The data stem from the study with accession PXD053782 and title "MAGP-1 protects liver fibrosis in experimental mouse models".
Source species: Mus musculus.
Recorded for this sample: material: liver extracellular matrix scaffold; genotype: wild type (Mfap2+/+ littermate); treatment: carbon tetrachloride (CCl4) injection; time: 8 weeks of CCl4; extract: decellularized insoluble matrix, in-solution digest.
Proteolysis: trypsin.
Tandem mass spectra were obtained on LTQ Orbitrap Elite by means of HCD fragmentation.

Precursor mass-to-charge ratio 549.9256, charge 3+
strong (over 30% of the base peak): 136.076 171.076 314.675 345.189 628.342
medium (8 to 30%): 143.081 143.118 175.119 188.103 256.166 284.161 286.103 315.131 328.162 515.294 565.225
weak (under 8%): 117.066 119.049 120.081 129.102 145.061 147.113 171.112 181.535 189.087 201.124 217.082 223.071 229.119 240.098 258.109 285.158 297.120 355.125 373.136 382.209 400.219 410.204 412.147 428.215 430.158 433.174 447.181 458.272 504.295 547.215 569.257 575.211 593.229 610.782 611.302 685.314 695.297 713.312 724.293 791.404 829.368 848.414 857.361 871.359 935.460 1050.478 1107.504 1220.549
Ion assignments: y(1) +R (175.119) | y(3) +P(ox)G (345.189) | y(4) +L (458.272) | y(5) +G (515.294) | y(6) +P(ox) (628.342) | y(6)++ (314.675) | y(7) +Y (791.404) | y(9) +SG (935.460) | y(10) +D (1050.478) | y(11) +G (1107.504) | y(12) +P(ox) (1220.549) | y(12)++ (610.782) | b(2) +GS (145.061) | b(3) +P(ox) (258.109) | b(4) +G (315.131) | b(5) +I (428.215) | b(8) +P(ox)GD (713.312) | b(10) +SG (857.361) | y(3)-NH3 (328.162) | b(3)-H2O (240.098) | b(4)-H2O (297.120) | b(5)-H2O (410.204) | b(8)-H2O (695.297) | a(2) (117.066) | a(5) (400.219) | a(8) (685.314) | a(10) (829.368) | internal-P(ox)G-CO (143.081) | internal-GI-CO (143.118) | internal-P(ox)G (171.076) | internal-GI (171.112) | internal-P(ox)GI (284.161) | internal-P(ox)GD (286.103) | internal-P(ox)GDS (373.136) | internal-P(ox)GDSG (430.158) | internal-P(ox)GIP(ox)GD (569.257) | immonium Y (136.076)
Candidates: {"GSP(ox)GIP(ox)GDSGYP(ox)GLP(ox)GR": "moderate, 75%", "other": "very weak, 25%"}
Measured neutral mass: 1646.755 Da